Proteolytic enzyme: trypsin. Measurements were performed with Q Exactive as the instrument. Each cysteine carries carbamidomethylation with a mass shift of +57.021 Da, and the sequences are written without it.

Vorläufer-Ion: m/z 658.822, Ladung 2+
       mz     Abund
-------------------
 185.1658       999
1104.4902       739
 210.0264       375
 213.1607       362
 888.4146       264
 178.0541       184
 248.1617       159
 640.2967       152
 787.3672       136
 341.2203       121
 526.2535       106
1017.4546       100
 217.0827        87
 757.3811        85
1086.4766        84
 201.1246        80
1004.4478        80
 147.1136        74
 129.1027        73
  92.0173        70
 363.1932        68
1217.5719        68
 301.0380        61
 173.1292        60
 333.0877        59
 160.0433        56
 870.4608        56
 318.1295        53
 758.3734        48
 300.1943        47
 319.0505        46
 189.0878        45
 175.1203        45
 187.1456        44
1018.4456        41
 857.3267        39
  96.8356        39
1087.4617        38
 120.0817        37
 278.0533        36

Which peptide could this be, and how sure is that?
VLSETFNYDTK - 99%

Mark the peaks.
y1 at 147.1136, y2 at 248.1617, y3 at 363.1932, y4 at 526.2535, y5 at 640.2967, y6 at 787.3672, y7 at 888.4146, y8 at 1017.4546, y9 at 1104.4902, y10 at 1217.5719, b2 at 213.1607, b3 at 300.1943, y1-H2O at 129.1027, y9-H2O at 1086.4766, y9-NH3 at 1087.4617, a2 at 185.1658, int. LS-CO at 173.1292, int. SE-CO at 189.0878, int. LS at 201.1246, int. SE at 217.0827, int. SET at 318.1295, immonium F at 120.0817

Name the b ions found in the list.
b2 and b3.